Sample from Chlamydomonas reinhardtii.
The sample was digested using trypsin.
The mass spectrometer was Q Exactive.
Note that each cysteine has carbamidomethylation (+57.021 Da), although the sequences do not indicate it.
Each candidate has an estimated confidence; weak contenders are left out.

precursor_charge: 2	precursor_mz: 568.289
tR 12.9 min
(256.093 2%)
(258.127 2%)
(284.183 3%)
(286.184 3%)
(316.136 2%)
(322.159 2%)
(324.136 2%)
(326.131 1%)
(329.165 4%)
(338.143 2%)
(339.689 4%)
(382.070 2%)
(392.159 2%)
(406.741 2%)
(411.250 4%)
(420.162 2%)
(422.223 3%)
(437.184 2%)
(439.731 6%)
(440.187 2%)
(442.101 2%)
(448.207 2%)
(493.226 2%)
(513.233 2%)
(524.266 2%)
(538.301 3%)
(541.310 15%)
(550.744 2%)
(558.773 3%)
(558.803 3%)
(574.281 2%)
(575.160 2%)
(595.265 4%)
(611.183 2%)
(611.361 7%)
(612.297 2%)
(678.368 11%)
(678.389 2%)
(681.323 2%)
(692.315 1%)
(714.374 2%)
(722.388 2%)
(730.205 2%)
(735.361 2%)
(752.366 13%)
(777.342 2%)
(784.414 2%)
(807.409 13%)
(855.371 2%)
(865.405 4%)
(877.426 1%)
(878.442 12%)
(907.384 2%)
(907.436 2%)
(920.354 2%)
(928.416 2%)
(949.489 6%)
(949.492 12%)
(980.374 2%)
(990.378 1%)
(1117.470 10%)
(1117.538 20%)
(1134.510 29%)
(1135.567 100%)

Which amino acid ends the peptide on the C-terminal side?
Arginine (R)

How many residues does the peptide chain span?
10 residues long.

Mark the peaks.
y5	541.310
y6 +H	678.368
y6 2+	339.689
y7 +E	807.409
y8 +A	878.442
y8 2+	439.731
y9 +A	949.489
b2 +WA	258.127
b3 +A	329.165
b5 +EH	595.265
b6 +P	692.315
b4-H2O	440.187
parent	1135.567

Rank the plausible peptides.
1. WAAEHPTAPR: confident, 99%

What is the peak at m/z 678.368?
mz=678.368; ion=y6; description=the last 6 residues (HPTAPR), charge 1+

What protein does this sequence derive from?
Cytochrome c oxidase subunit (COX90, Q8LK22), residues 9 to 18.